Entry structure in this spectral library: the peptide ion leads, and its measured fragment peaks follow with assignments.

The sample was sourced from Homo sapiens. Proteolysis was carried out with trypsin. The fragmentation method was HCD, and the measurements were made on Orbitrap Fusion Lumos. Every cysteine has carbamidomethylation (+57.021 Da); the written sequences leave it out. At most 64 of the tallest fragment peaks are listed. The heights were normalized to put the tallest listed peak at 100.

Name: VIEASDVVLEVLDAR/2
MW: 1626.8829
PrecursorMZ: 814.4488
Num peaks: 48
110.07 28
110.28 8
120.08 24
123.60 12
129.10 23
136.08 26
147.11 19
173.13 13
175.12 38 y1
185.17 83 a2
201.10 50
212.11 18
213.16 53 b2
215.14 14
217.10 14
244.17 30
246.16 71 y2
271.37 18
323.02 20
342.20 24 b3
350.80 16
355.07 18
377.00 20
384.99 16
406.98 26
412.04 42
424.99 19
430.05 17
446.97 100
457.10 26
474.02 20
474.28 75
476.12 16
597.29 20 b6-H2O
613.14 33
614.15 51
615.31 19 b6
635.97 37
679.96 22
702.38 43 y6
779.11 17
816.46 21
914.54 61 y8
995.60 17 y9-H2O
1215.67 34 y11
1286.70 29 y12
1415.74 39 y13
1416.75 43 y13 M+1
ID confidence: 99%